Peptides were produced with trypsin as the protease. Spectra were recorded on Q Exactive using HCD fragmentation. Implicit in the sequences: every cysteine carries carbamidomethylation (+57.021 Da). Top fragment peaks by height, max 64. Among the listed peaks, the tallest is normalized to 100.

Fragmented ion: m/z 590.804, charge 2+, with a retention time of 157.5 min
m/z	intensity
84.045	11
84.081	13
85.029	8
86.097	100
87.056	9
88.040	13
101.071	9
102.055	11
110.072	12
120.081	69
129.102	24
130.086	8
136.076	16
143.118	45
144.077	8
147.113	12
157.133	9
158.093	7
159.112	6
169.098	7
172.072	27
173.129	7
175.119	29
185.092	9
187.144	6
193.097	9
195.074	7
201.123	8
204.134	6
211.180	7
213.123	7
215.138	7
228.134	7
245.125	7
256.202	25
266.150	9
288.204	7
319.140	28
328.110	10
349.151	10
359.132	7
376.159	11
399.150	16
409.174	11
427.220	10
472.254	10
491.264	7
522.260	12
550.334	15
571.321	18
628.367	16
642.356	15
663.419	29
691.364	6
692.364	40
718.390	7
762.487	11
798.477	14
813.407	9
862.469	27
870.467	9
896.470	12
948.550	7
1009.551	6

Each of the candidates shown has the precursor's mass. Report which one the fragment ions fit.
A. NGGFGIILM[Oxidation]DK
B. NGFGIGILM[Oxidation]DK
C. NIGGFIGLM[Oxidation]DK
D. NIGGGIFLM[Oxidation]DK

B, peptide NGFGIGILM[Oxidation]DK. Matching b and y ions: 6 for A, 8 for B, 6 for C and 5 for D.

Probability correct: 0.99
Peak labels: {"y1 +K": 147.113, "y3 +M[Oxidation]D": 409.174, "y4 +L": 522.260, "y6 +GI": 692.364, "y8 +GI": 862.469, "b2 +NG": 172.072, "b3 +F": 319.140, "b4 +G": 376.159, "y1-H2O": 129.102, "y1-NH3": 130.086, "y6-CH4SO": 628.367, "y8-CH4SO": 798.477, "b4-NH3": 359.132, "a1": 87.056, "a2": 144.077, "internal-GIG": 228.134, "imm. K-NH3": 84.081, "imm. L/I": 86.097, "imm. D": 88.040, "imm. F": 120.081}